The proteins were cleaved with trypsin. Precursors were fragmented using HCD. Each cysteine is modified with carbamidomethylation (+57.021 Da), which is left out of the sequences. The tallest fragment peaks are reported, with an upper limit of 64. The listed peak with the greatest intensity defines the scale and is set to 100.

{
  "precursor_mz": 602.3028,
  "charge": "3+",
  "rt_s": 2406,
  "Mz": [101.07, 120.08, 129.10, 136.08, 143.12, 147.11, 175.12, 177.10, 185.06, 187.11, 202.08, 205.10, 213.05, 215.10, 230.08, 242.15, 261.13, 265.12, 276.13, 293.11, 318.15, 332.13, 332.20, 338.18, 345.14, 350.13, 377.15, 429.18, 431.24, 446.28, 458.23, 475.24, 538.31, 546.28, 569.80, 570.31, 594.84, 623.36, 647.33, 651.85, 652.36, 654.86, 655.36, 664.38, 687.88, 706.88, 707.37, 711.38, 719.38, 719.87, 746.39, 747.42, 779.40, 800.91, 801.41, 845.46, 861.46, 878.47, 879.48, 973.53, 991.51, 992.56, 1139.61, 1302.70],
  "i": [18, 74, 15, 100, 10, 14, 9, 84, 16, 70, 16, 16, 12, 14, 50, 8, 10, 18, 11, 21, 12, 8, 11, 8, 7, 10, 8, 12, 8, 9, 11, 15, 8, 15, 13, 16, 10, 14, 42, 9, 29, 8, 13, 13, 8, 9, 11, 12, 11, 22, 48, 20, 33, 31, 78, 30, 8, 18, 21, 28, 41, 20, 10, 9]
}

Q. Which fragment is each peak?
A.
ion	m/z
imm(Y)	136.08
a2+	177.10
imm(F)	120.08
y7+	779.40
y14++	800.91
y8+	878.47
imm(Q)	101.07
y10++ isotope	570.31
b2+	205.10
y1-H2O+	129.10
y1+	147.11
y6+	664.38
y10++	569.80
internal GIM(ox)	318.15
y3+	332.20
y13++	719.38
internal GIM(ox)L	431.24
y12++	654.86
y8-NH3+	861.46

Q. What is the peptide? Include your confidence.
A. GFYEGIM(ox)LVDGFKGQK
Probability correct: 99%